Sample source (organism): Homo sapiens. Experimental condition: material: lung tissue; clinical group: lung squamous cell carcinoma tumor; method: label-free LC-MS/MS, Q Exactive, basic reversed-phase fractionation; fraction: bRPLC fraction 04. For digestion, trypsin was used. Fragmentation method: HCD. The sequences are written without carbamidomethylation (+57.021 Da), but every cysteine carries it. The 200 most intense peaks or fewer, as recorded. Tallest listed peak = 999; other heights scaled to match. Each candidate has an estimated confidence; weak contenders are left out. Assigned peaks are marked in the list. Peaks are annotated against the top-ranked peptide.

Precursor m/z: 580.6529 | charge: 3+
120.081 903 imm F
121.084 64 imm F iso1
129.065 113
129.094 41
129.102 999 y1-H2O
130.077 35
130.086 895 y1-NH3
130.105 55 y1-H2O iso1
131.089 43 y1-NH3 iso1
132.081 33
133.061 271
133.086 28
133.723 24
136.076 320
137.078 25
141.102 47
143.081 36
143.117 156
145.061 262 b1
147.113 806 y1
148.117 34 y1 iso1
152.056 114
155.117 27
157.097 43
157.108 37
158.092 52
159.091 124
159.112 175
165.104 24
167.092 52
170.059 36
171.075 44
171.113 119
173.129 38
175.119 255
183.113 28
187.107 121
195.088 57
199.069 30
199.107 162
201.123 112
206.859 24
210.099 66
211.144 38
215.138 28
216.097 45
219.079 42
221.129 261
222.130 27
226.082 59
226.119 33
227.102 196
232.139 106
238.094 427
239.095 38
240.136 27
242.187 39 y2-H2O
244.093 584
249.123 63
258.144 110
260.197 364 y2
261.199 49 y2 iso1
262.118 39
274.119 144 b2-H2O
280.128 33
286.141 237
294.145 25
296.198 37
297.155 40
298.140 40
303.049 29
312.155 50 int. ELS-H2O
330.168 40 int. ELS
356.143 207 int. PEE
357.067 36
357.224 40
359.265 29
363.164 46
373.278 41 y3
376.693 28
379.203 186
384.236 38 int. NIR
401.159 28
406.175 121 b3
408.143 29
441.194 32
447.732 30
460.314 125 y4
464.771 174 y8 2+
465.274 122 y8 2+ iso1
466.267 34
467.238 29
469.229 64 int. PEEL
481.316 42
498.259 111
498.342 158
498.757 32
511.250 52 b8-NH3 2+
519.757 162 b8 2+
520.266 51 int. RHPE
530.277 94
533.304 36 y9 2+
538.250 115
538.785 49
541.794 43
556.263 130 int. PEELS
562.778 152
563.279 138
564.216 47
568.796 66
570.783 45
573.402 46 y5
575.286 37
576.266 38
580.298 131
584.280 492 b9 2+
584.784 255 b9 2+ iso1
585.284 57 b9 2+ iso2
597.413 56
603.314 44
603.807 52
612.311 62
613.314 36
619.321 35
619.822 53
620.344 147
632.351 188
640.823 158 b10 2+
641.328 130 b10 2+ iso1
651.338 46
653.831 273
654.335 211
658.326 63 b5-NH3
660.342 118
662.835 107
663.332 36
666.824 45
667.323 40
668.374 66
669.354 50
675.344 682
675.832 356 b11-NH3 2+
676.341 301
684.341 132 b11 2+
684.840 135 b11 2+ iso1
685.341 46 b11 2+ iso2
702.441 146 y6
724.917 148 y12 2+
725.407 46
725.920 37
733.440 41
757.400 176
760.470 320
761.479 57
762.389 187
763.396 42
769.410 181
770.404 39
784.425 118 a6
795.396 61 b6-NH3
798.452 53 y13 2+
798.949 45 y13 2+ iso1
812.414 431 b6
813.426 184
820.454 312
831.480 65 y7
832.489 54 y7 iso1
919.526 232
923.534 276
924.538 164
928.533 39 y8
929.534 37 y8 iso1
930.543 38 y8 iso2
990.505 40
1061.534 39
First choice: [Carbamyl]-TFNIRHPEELSLLK - 99%
Elemental formula: C78H126N22O23
Precursor error: +0.1 ppm
Explained intensity: 43%
Protein match: Fermitin family homolog 2 (FERMT2, Q96AC1)
Observed mass: 1738.937 Da
Order taken from the database: I4-R5